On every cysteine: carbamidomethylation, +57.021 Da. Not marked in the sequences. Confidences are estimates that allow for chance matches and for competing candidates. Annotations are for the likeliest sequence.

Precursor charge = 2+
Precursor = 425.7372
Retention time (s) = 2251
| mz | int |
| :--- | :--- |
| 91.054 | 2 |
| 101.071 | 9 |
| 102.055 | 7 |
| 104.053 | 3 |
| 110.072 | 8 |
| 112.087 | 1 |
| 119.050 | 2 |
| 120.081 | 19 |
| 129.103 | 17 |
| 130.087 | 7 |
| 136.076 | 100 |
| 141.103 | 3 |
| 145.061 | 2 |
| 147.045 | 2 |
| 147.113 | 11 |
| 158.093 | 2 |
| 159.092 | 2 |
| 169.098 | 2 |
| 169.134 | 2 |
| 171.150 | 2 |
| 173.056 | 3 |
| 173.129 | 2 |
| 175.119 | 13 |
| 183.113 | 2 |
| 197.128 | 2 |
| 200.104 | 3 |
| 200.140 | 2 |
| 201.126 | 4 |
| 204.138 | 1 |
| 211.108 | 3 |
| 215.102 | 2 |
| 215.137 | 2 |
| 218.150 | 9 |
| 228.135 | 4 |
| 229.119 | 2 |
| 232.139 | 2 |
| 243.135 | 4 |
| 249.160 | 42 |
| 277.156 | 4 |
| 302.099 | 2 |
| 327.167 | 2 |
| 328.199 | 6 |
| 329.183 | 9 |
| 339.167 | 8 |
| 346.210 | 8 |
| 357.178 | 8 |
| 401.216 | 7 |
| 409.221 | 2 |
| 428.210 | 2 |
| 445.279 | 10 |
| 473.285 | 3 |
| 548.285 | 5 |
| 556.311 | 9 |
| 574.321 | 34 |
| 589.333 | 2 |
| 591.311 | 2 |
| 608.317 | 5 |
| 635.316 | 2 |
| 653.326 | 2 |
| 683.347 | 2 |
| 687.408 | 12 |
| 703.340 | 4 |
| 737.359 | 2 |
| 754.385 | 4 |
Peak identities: 101.071 Q immonium | 102.055 E immonium | 129.103 y1-H2O | 130.087 y1-NH3 | 136.076 Y immonium | 147.113 y1 | 200.104 int. QA | 200.140 y2-H2O | 201.126 y2-NH3 | 211.108 int. EV-H2O | 218.150 y2 | 228.135 int. VQ | 229.119 int. EV | 243.135 int. IE | 249.160 a2 | 277.156 b2 | 328.199 y3-H2O | 329.183 y3-NH3 | 339.167 int. EVQ-H2O | 346.210 y3 | 357.178 int. EVQ | 445.279 y4 | 556.311 y5-H2O | 574.321 y5 | 687.408 y6
Peptide: YIEVQAK
Reliability: 0.99
Other candidates: none
Elemental formula: C39H63N9O12 | Precursor mass error: +0.3 ppm | Explained intensity: 72% | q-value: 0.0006 | Neutral mass: 849.460 Da | Residues the ladder does not order: none

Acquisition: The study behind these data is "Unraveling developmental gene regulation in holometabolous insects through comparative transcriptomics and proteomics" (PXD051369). Source species: Bombyx mori. Sample details: material: whole animal; time: pupa, day 3 post-pupation; stage: pupa. Peptides were produced with trypsin as the protease. Setup: Orbitrap Exploris 480, HCD.